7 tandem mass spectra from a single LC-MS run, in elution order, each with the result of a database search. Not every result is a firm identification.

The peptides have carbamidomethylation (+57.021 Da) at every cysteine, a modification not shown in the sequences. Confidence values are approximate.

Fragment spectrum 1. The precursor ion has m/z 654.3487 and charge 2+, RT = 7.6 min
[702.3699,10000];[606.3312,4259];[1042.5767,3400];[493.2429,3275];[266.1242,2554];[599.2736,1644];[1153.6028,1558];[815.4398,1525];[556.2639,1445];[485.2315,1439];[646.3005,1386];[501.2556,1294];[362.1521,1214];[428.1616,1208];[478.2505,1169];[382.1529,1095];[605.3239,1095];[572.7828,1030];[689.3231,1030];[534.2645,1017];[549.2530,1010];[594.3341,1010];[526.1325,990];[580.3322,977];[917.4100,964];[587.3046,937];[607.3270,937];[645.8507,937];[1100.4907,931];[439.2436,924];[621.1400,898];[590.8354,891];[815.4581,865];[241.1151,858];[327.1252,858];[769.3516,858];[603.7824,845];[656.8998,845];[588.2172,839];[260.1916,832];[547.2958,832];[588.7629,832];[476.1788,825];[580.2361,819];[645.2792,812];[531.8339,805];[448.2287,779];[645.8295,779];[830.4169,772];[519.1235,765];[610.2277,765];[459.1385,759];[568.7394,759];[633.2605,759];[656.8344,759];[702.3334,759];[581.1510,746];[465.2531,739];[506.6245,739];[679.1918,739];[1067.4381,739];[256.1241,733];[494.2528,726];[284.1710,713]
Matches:
* HQNIIPASTGAAK (confidence 70%)
Assignments:
[702.3699,10000] y8;[606.3312,4259] b5;[1042.5767,3400] y11;[493.2429,3275] b4;[266.1242,2554] b2;[599.2736,1644] unknown;[1153.6028,1558] y12-NH3;[815.4398,1525] unknown;[556.2639,1445] unknown;[485.2315,1439] internal PASTGA;[646.3005,1386] unknown;[501.2556,1294] b10-H2O 2+;[362.1521,1214] b3-H2O;[428.1616,1208] unknown;[478.2505,1169] unknown;[382.1529,1095] unknown;[605.3239,1095] y7;[572.7828,1030] b12-NH3 2+;[689.3231,1030] unknown;[534.2645,1017] unknown;[549.2530,1010] unknown;[594.3341,1010] unknown;[526.1325,990] unknown;[580.3322,977] unknown;[917.4100,964] unknown;[587.3046,937] y7-H2O;[607.3270,937] unknown;[645.8507,937] precursor-NH3 2+;[1100.4907,931] unknown;[439.2436,924] unknown;[621.1400,898] unknown;[590.8354,891] unknown;[815.4581,865] y9;[241.1151,858] unknown;[327.1252,858] unknown;[769.3516,858] unknown;[603.7824,845] unknown;[656.8998,845] unknown;[588.2172,839] unknown;[260.1916,832] unknown;[547.2958,832] unknown;[588.7629,832] unknown;[476.1788,825] unknown;[580.2361,819] unknown;[645.2792,812] unknown;[531.8339,805] unknown;[448.2287,779] unknown;[645.8295,779] unknown;[830.4169,772] unknown;[519.1235,765] unknown;[610.2277,765] unknown;[459.1385,759] unknown;[568.7394,759] unknown;[633.2605,759] unknown;[656.8344,759] unknown;[702.3334,759] unknown;[581.1510,746] unknown;[465.2531,739] a4;[506.6245,739] unknown;[679.1918,739] unknown;[1067.4381,739] unknown;[256.1241,733] unknown;[494.2528,726] unknown;[284.1710,713] unknown

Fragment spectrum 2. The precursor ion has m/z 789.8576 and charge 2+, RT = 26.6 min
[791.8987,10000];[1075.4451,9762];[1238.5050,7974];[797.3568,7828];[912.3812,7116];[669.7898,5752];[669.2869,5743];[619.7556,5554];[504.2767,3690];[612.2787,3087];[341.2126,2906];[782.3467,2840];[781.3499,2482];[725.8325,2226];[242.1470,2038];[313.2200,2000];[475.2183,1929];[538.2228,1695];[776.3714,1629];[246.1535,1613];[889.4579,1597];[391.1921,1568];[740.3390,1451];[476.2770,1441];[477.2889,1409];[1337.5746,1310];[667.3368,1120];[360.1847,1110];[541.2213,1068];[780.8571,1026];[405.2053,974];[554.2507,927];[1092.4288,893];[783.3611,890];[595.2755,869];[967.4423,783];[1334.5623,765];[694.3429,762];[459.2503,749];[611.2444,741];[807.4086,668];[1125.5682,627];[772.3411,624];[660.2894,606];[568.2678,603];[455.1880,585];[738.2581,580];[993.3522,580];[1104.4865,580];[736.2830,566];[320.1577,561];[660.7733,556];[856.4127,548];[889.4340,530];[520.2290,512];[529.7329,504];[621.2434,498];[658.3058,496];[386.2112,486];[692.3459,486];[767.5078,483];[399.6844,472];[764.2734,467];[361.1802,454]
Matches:
* GAIVYYDGQHNDAR (confidence 99%)
Calculated monoisotopic mass: 1577.7223 Da
Matched intensity: 67%
Bonds covered: 11 of 13
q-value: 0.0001
Assignments:
[791.8987,10000] unknown;[1075.4451,9762] y9;[1238.5050,7974] y10;[797.3568,7828] y7;[912.3812,7116] y8;[669.7898,5752] y11 2+ 13C;[669.2869,5743] y11 2+;[619.7556,5554] y10 2+;[504.2767,3690] b5;[612.2787,3087] y5;[341.2126,2906] b4;[782.3467,2840] unknown;[781.3499,2482] precursor-NH3 2+;[725.8325,2226] y12 2+;[242.1470,2038] b3;[313.2200,2000] a4;[475.2183,1929] y4;[538.2228,1695] y9 2+;[776.3714,1629] unknown;[246.1535,1613] y2;[889.4579,1597] unknown;[391.1921,1568] unknown;[740.3390,1451] y6;[476.2770,1441] unknown;[477.2889,1409] unknown;[1337.5746,1310] y11;[667.3368,1120] b6;[360.1847,1110] unknown;[541.2213,1068] internal VYYD;[780.8571,1026] precursor-H2O 2+;[405.2053,974] unknown;[554.2507,927] unknown;[1092.4288,893] unknown;[783.3611,890] unknown;[595.2755,869] unknown;[967.4423,783] b9;[1334.5623,765] unknown;[694.3429,762] unknown;[459.2503,749] unknown;[611.2444,741] y10-NH3 2+;[807.4086,668] unknown;[1125.5682,627] unknown;[772.3411,624] unknown;[660.2894,606] y11-H2O 2+;[568.2678,603] unknown;[455.1880,585] unknown;[738.2581,580] unknown;[993.3522,580] unknown;[1104.4865,580] unknown;[736.2830,566] unknown;[320.1577,561] unknown;[660.7733,556] y11-NH3 2+;[856.4127,548] unknown;[889.4340,530] unknown;[520.2290,512] unknown;[529.7329,504] unknown;[621.2434,498] unknown;[658.3058,496] unknown;[386.2112,486] unknown;[692.3459,486] unknown;[767.5078,483] unknown;[399.6844,472] unknown;[764.2734,467] unknown;[361.1802,454] y3

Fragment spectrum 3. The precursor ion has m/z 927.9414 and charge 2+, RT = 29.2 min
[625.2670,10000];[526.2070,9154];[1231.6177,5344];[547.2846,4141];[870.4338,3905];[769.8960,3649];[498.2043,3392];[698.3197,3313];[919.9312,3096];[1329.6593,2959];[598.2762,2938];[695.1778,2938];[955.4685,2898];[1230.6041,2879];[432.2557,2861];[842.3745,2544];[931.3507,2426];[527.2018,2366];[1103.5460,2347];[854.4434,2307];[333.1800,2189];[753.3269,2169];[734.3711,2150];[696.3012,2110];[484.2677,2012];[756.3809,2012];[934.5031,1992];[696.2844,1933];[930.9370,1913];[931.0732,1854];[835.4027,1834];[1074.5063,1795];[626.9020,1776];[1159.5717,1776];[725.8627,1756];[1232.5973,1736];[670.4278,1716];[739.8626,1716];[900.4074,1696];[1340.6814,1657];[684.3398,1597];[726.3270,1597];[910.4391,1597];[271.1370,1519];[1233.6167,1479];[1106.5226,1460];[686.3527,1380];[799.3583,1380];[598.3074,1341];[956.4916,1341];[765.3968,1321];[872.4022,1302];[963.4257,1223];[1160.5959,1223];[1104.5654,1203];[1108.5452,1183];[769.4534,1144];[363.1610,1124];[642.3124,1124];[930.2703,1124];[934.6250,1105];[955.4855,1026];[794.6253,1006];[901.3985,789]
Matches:
* DAMAHVAGFTVAHDVSAR (confidence 99%)
Calculated monoisotopic mass: 1853.8843 Da
Matched intensity: 36%
Bonds covered: 11 of 17
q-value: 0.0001
Assignments:
[625.2670,10000] b6;[526.2070,9154] b5;[1231.6177,5344] unknown;[547.2846,4141] y5;[870.4338,3905] y17 2+;[769.8960,3649] unknown;[498.2043,3392] unknown;[698.3197,3313] unknown;[919.9312,3096] unknown;[1329.6593,2959] y13;[598.2762,2938] unknown;[695.1778,2938] unknown;[955.4685,2898] unknown;[1230.6041,2879] y12;[432.2557,2861] y4;[842.3745,2544] unknown;[931.3507,2426] unknown;[527.2018,2366] unknown;[1103.5460,2347] unknown;[854.4434,2307] y8;[333.1800,2189] y3;[753.3269,2169] b8;[734.3711,2150] unknown;[696.3012,2110] b7;[484.2677,2012] unknown;[756.3809,2012] unknown;[934.5031,1992] unknown;[696.2844,1933] unknown;[930.9370,1913] unknown;[931.0732,1854] unknown;[835.4027,1834] unknown;[1074.5063,1795] unknown;[626.9020,1776] unknown;[1159.5717,1776] y11;[725.8627,1756] unknown;[1232.5973,1736] unknown;[670.4278,1716] unknown;[739.8626,1716] unknown;[900.4074,1696] b9;[1340.6814,1657] unknown;[684.3398,1597] y6;[726.3270,1597] unknown;[910.4391,1597] unknown;[271.1370,1519] unknown;[1233.6167,1479] unknown;[1106.5226,1460] unknown;[686.3527,1380] unknown;[799.3583,1380] unknown;[598.3074,1341] unknown;[956.4916,1341] unknown;[765.3968,1321] unknown;[872.4022,1302] a9;[963.4257,1223] unknown;[1160.5959,1223] unknown;[1104.5654,1203] unknown;[1108.5452,1183] unknown;[769.4534,1144] unknown;[363.1610,1124] unknown;[642.3124,1124] unknown;[930.2703,1124] unknown;[934.6250,1105] unknown;[955.4855,1026] y9;[794.6253,1006] unknown;[901.3985,789] unknown

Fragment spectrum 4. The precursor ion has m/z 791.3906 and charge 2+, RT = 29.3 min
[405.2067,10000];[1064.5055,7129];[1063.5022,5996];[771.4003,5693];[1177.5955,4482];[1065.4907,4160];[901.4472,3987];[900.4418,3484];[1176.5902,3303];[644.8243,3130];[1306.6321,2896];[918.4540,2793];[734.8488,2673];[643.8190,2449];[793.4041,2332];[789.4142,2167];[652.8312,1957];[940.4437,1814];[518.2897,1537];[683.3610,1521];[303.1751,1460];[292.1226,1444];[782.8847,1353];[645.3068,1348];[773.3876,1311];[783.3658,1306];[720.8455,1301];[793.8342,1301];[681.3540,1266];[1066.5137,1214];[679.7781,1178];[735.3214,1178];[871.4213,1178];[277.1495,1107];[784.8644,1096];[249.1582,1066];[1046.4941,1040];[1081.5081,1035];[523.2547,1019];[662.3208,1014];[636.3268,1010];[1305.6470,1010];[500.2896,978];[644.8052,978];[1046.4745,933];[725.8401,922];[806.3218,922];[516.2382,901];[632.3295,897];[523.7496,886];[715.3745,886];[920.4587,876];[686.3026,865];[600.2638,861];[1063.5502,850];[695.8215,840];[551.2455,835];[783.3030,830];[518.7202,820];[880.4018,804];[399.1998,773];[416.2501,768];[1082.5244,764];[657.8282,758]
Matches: no confident match

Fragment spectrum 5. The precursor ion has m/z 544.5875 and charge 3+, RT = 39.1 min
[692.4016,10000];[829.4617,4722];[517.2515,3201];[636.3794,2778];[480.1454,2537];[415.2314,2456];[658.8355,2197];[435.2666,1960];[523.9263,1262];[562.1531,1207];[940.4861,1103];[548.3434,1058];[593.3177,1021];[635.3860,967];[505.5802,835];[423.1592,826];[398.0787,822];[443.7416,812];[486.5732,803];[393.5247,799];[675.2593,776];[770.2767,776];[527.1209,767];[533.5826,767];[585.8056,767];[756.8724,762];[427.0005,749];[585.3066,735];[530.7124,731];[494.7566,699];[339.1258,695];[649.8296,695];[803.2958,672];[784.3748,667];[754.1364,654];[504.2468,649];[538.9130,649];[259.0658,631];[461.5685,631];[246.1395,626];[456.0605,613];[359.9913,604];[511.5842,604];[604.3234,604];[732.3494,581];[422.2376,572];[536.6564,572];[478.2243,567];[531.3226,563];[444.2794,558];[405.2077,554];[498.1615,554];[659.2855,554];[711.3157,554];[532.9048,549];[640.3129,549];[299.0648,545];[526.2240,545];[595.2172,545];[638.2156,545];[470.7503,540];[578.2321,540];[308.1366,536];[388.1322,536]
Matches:
* GE[-18.0106]M[+15.9949]MDLQHGSLFLR (confidence 85%)
Calculated monoisotopic mass: 1630.7596 Da
Matched intensity: 46%
Bonds covered: 9 of 13
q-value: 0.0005
Assignments:
[692.4016,10000] y6;[829.4617,4722] y7;[517.2515,3201] unknown;[636.3794,2778] unknown;[480.1454,2537] unknown;[415.2314,2456] y7 2+;[658.8355,2197] y11 2+;[435.2666,1960] y3;[523.9263,1262] unknown;[562.1531,1207] b5;[940.4861,1103] y8-NH3;[548.3434,1058] y4;[593.3177,1021] y10 2+;[635.3860,967] y5;[505.5802,835] unknown;[423.1592,826] unknown;[398.0787,822] unknown;[443.7416,812] unknown;[486.5732,803] unknown;[393.5247,799] unknown;[675.2593,776] unknown;[770.2767,776] unknown;[527.1209,767] unknown;[533.5826,767] unknown;[585.8056,767] unknown;[756.8724,762] unknown;[427.0005,749] unknown;[585.3066,735] unknown;[530.7124,731] unknown;[494.7566,699] unknown;[339.1258,695] unknown;[649.8296,695] y11-H2O 2+;[803.2958,672] b7;[784.3748,667] unknown;[754.1364,654] unknown;[504.2468,649] unknown;[538.9130,649] precursor-NH3 3+;[259.0658,631] unknown;[461.5685,631] unknown;[246.1395,626] unknown;[456.0605,613] unknown;[359.9913,604] unknown;[511.5842,604] unknown;[604.3234,604] unknown;[732.3494,581] y12 2+;[422.2376,572] unknown;[536.6564,572] unknown;[478.2243,567] unknown;[531.3226,563] y4-NH3;[444.2794,558] unknown;[405.2077,554] internal GSLF;[498.1615,554] b5-CH4SO;[659.2855,554] unknown;[711.3157,554] unknown;[532.9048,549] unknown;[640.3129,549] unknown;[299.0648,545] unknown;[526.2240,545] unknown;[595.2172,545] unknown;[638.2156,545] unknown;[470.7503,540] y8-NH3 2+;[578.2321,540] unknown;[308.1366,536] unknown;[388.1322,536] unknown

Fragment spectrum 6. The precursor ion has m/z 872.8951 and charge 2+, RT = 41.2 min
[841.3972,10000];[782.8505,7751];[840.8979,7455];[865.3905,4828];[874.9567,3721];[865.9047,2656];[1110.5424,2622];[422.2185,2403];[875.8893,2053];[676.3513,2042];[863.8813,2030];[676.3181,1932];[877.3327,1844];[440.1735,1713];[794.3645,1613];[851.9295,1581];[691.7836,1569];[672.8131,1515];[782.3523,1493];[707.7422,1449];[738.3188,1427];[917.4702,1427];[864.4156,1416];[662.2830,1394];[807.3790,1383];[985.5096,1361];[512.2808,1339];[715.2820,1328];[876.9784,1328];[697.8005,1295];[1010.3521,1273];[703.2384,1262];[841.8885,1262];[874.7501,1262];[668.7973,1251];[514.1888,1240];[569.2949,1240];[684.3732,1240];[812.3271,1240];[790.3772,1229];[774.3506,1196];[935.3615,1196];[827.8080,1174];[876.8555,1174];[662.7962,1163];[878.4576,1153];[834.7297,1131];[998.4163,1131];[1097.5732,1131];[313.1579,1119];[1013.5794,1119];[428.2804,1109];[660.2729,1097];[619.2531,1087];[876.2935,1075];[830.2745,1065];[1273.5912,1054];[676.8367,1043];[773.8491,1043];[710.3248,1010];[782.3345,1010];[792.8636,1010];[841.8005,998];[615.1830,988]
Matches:
* MM[+15.9949]DLQHGSLFFSTSK (confidence 25%)
* M[+15.9949]MDLQHGSLFFSTSK (confidence 20%)
These differ only in where the modification sits.
Assignments, assuming the first:
[841.3972,10000] precursor-CH4SO 2+ 13C;[782.8505,7751] unknown;[840.8979,7455] precursor-CH4SO 2+;[865.3905,4828] unknown;[874.9567,3721] unknown;[865.9047,2656] unknown;[1110.5424,2622] y10;[422.2185,2403] y4;[875.8893,2053] unknown;[676.3513,2042] y12 2+;[863.8813,2030] precursor-H2O 2+;[676.3181,1932] unknown;[877.3327,1844] unknown;[440.1735,1713] unknown;[794.3645,1613] unknown;[851.9295,1581] unknown;[691.7836,1569] unknown;[672.8131,1515] unknown;[782.3523,1493] unknown;[707.7422,1449] unknown;[738.3188,1427] unknown;[917.4702,1427] unknown;[864.4156,1416] unknown;[662.2830,1394] b11 2+;[807.3790,1383] y14 2+;[985.5096,1361] unknown;[512.2808,1339] unknown;[715.2820,1328] unknown;[876.9784,1328] unknown;[697.8005,1295] unknown;[1010.3521,1273] unknown;[703.2384,1262] unknown;[841.8885,1262] unknown;[874.7501,1262] unknown;[668.7973,1251] unknown;[514.1888,1240] unknown;[569.2949,1240] y5;[684.3732,1240] unknown;[812.3271,1240] unknown;[790.3772,1229] unknown;[774.3506,1196] unknown;[935.3615,1196] unknown;[827.8080,1174] unknown;[876.8555,1174] unknown;[662.7962,1163] unknown;[878.4576,1153] unknown;[834.7297,1131] unknown;[998.4163,1131] unknown;[1097.5732,1131] unknown;[313.1579,1119] unknown;[1013.5794,1119] unknown;[428.2804,1109] unknown;[660.2729,1097] unknown;[619.2531,1087] unknown;[876.2935,1075] unknown;[830.2745,1065] unknown;[1273.5912,1054] unknown;[676.8367,1043] unknown;[773.8491,1043] unknown;[710.3248,1010] unknown;[782.3345,1010] unknown;[792.8636,1010] unknown;[841.8005,998] unknown;[615.1830,988] unknown

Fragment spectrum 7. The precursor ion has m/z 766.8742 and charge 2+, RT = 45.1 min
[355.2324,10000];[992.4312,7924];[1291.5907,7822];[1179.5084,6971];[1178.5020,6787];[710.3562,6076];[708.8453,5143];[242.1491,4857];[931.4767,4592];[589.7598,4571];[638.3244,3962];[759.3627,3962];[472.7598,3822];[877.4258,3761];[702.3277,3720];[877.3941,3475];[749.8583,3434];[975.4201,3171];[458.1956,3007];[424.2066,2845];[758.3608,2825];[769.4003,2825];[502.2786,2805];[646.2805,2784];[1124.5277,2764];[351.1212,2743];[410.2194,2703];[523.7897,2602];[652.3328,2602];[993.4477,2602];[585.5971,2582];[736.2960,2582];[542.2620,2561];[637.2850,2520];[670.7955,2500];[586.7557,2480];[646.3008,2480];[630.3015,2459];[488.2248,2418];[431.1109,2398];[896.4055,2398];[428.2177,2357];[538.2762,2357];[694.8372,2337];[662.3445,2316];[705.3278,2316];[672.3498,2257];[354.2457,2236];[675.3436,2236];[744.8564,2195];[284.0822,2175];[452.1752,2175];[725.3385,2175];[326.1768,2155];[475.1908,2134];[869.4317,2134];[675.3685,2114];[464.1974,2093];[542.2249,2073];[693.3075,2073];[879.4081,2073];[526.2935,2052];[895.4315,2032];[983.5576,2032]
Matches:
* LQIWDTAGQE[-18.0106]SFR (confidence 40%)
* LQIWDTAGQES[-18.0106]FR (confidence 25%)
* LQIWD[-18.0106]TAGQESFR (confidence 20%)
These differ only in where the modification sits.
Assignments, assuming the first:
[355.2324,10000] b3;[992.4312,7924] y9;[1291.5907,7822] y11;[1179.5084,6971] y10 13C;[1178.5020,6787] y10;[710.3562,6076] unknown;[708.8453,5143] unknown;[242.1491,4857] b2;[931.4767,4592] unknown;[589.7598,4571] y10 2+;[638.3244,3962] b5-H2O;[759.3627,3962] unknown;[472.7598,3822] unknown;[877.4258,3761] y8;[702.3277,3720] unknown;[877.3941,3475] unknown;[749.8583,3434] unknown;[975.4201,3171] y9-NH3;[458.1956,3007] unknown;[424.2066,2845] unknown;[758.3608,2825] precursor-NH3 2+;[769.4003,2825] unknown;[502.2786,2805] unknown;[646.2805,2784] unknown;[1124.5277,2764] b10;[351.1212,2743] unknown;[410.2194,2703] unknown;[523.7897,2602] unknown;[652.3328,2602] unknown;[993.4477,2602] unknown;[585.5971,2582] unknown;[736.2960,2582] unknown;[542.2620,2561] unknown;[637.2850,2520] y11-H2O 2+;[670.7955,2500] unknown;[586.7557,2480] unknown;[646.3008,2480] y11 2+;[630.3015,2459] y5-H2O;[488.2248,2418] unknown;[431.1109,2398] unknown;[896.4055,2398] unknown;[428.2177,2357] unknown;[538.2762,2357] unknown;[694.8372,2337] unknown;[662.3445,2316] unknown;[705.3278,2316] y6;[672.3498,2257] unknown;[354.2457,2236] unknown;[675.3436,2236] unknown;[744.8564,2195] unknown;[284.0822,2175] unknown;[452.1752,2175] unknown;[725.3385,2175] unknown;[326.1768,2155] unknown;[475.1908,2134] unknown;[869.4317,2134] unknown;[675.3685,2114] unknown;[464.1974,2093] unknown;[542.2249,2073] unknown;[693.3075,2073] unknown;[879.4081,2073] unknown;[526.2935,2052] unknown;[895.4315,2032] unknown;[983.5576,2032] unknown

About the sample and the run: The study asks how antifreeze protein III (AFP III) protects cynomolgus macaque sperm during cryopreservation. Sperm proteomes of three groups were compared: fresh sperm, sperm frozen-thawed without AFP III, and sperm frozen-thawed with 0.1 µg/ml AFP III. The sample: organism: Macaca fascicularis; material: sperm. The proteins underwent trypsin digestion. Spectra from timsTOF Pro.